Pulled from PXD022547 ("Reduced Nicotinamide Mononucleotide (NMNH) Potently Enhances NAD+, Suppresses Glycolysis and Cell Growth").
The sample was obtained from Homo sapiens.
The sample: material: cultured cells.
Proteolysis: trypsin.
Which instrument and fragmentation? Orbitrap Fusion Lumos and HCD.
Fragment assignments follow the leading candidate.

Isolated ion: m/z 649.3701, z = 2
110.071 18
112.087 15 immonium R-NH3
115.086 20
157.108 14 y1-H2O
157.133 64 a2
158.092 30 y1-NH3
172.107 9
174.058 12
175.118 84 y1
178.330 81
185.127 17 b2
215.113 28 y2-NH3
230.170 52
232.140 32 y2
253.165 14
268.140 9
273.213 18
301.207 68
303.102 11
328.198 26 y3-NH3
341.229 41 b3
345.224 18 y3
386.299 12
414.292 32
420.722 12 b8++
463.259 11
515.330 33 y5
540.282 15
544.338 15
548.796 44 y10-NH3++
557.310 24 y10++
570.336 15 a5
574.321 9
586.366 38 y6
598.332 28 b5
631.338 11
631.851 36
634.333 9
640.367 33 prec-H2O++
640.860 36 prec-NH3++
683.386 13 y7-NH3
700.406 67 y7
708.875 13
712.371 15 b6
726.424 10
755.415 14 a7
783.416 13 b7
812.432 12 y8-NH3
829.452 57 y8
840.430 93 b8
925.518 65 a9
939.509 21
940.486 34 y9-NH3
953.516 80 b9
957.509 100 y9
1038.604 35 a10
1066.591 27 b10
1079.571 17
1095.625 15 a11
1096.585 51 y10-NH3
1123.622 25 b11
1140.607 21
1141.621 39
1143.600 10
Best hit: ALRQENAGLLGR
Confidence: 99%
Close rivals: nothing close
PTMs: none | Chemical formula: C54H96N20O17 | Theoretical neutral mass: 1296.7262 Da | Mass error: -0.5 ppm | Cleavages seen: 10 of 11 | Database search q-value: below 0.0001 | Species: Homo sapiens | Residues the ladder does not order: A1-L2